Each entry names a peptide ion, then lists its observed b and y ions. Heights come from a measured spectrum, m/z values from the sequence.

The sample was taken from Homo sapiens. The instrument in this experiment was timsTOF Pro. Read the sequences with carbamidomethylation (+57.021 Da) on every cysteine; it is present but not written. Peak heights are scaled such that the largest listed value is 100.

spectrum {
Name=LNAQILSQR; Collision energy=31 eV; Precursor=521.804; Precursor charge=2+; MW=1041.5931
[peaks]
1. 228.134, 78% [b2]
2. 299.171, 44% [b3]
3. 390.210, 53% [y3]
4. 503.294, 37% [y4]
5. 616.378, 93% [y5]
6. 744.436, 100% [y6]
7. 815.473, 65% [y7]
8. 929.516, 35% [y8]
}

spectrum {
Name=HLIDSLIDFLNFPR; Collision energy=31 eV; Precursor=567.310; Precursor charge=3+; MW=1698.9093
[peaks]
1. 251.150, 37% [b2]
2. 272.172, 21% [y2]
3. 323.687, 36% [y5²⁺]
4. 364.234, 100% [b3]
5. 419.240, 38% [y3]
6. 479.261, 57% [b4]
7. 533.283, 57% [y4]
8. 566.293, 72% [b5]
9. 646.367, 58% [y5]
10. 679.377, 76% [b6]
11. 792.461, 40% [b7]
12. 793.436, 42% [y6]
13. 907.488, 46% [b8]
14. 908.462, 54% [y7]
15. 1021.547, 33% [y8]
}

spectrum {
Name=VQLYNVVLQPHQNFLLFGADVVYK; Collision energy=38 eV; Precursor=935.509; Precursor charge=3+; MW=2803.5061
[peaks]
1. 228.134, 79% [b2]
2. 310.176, 71% [y2]
3. 341.218, 42% [b3]
4. 504.282, 100% [b4]
5. 618.325, 52% [b5]
6. 646.362, 86% [b11²⁺]
7. 710.391, 75% [b12²⁺]
8. 717.393, 32% [b6]
9. 751.398, 96% [y7]
10. 816.461, 40% [b7]
11. 840.946, 73% [b14²⁺]
12. 874.462, 94% [y15²⁺]
13. 897.489, 71% [b15²⁺]
14. 898.467, 69% [y8]
15. 938.491, 82% [y16²⁺]
16. 954.031, 76% [b16²⁺]
17. 995.033, 68% [y17²⁺]
18. 1011.551, 48% [y9]
19. 1044.568, 78% [y18²⁺]
20. 1056.075, 87% [b18²⁺]
21. 1057.604, 51% [b9]
22. 1094.102, 76% [y19²⁺]
23. 1124.635, 42% [y10]
24. 1151.123, 86% [y20²⁺]
25. 1198.642, 63% [b21²⁺]
26. 1232.655, 98% [y21²⁺]
27. 1289.197, 33% [y22²⁺]
28. 1385.746, 52% [y12]
}

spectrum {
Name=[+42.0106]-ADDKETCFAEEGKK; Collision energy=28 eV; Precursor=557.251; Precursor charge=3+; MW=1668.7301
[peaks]
1. 332.229, 46% [y3]
2. 404.714, 84% [y7²⁺]
3. 431.666, 70% [b7²⁺]
4. 461.272, 46% [y4]
5. 484.729, 61% [y8²⁺]
6. 590.314, 100% [y5]
7. 601.246, 15% [b5]
8. 661.352, 91% [y6]
9. 663.822, 30% [y11²⁺]
10. 702.294, 46% [b6]
11. 721.335, 41% [y12²⁺]
12. 778.849, 72% [y13²⁺]
13. 808.420, 57% [y7]
14. 862.325, 36% [b7]
15. 968.451, 31% [y8]
16. 1009.393, 25% [b8]
17. 1069.498, 40% [y9]
18. 1080.430, 25% [b9]
}

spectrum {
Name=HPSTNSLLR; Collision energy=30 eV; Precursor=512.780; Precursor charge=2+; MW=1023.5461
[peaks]
1. 235.119, 75% [b2]
2. 488.319, 33% [y4]
3. 602.362, 23% [y5]
4. 624.274, 22% [b6]
5. 703.410, 42% [y6]
6. 790.442, 56% [y7]
7. 887.495, 100% [y8]
}

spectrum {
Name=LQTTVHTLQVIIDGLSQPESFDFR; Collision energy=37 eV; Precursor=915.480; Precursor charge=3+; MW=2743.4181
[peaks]
1. 322.187, 41% [y2]
2. 556.754, 96% [y9²⁺]
3. 561.319, 83% [b10²⁺]
4. 617.861, 56% [b11²⁺]
5. 641.807, 100% [y11²⁺]
6. 760.428, 61% [b14²⁺]
7. 781.420, 30% [b7]
8. 816.970, 50% [b15²⁺]
9. 897.410, 58% [y7]
10. 1022.563, 42% [b9]
11. 1025.469, 28% [y8]
12. 1037.563, 96% [b19²⁺]
13. 1112.501, 60% [y9]
14. 1121.631, 39% [b10]
15. 1234.715, 62% [b11]
16. 1282.606, 46% [y11]
17. 1397.633, 23% [y12]
18. 1623.801, 41% [y14]
}